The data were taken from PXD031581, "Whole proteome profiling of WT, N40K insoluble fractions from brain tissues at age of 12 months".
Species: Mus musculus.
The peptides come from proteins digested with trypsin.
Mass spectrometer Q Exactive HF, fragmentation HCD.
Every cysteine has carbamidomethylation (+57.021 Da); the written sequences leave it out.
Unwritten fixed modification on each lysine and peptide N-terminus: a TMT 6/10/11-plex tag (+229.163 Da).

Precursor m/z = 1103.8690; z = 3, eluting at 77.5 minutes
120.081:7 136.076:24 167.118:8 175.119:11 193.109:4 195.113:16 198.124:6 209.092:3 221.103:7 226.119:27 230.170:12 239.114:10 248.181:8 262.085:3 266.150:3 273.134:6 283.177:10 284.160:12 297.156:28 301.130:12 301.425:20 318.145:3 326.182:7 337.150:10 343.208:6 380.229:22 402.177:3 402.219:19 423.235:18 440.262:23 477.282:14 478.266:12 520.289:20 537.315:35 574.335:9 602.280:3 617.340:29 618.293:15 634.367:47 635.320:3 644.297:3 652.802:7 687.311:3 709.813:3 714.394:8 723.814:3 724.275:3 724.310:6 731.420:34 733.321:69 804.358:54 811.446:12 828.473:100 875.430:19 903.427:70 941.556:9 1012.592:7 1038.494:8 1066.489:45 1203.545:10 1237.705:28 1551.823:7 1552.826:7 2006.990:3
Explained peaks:
- 175.119: y1
- 343.208: y3
- 440.262: y4
- 537.315: y5
- 634.367: y6
- 731.420: y7
- 828.473: y8
- 941.556: y9
- 1012.592: y10
- 1237.705: y12
- 1551.823: y16
- 402.219: b2
- 618.293: b4
- 733.321: b5
- 804.358: b6
- 903.427: b7
- 1066.489: b8
- 1203.545: b9
- 602.280: b9++
- 652.802: b10++
- 326.182: y3-NH3
- 423.235: y4-NH3
- 520.289: y5-NH3
- 617.340: y6-NH3
- 714.394: y7-NH3
- 811.446: y8-NH3
- 723.814: b11-H2O++
- 875.430: a7
- 1038.494: a8
- 167.118: PP-CO internal
- 195.113: PP internal
- 198.124: PQ-CO internal
- 221.103: HT-H2O internal
- 226.119: PQ internal
- 239.114: HT internal
- 262.085: TC internal
- 266.150: PPA internal
- 273.134: YH-CO internal
- 297.156: PQA internal
- 301.130: YH internal
- 402.177: YHT internal
- 120.081: imm F
- 136.076: imm Y
- 230.170: intact tag
- 1552.826: y16 M+1
Best hit: GDTDDAVYHTCFFGGAEPQALPPPPPPAR 99%
Mods: only the fixed ones | Molecular formula: C146[13C]4H218N37[15N]O45S | Calculated monoisotopic mass: 3308.5764 Da | From protein: General receptor for phosphoinositides 1-associated scaffold protein (Tamalin, Q9JJA9) | Residues whose order the peaks leave open: G1-D2, T3-D4, C11-F13, G14-E17, P18-Q19, P27-A28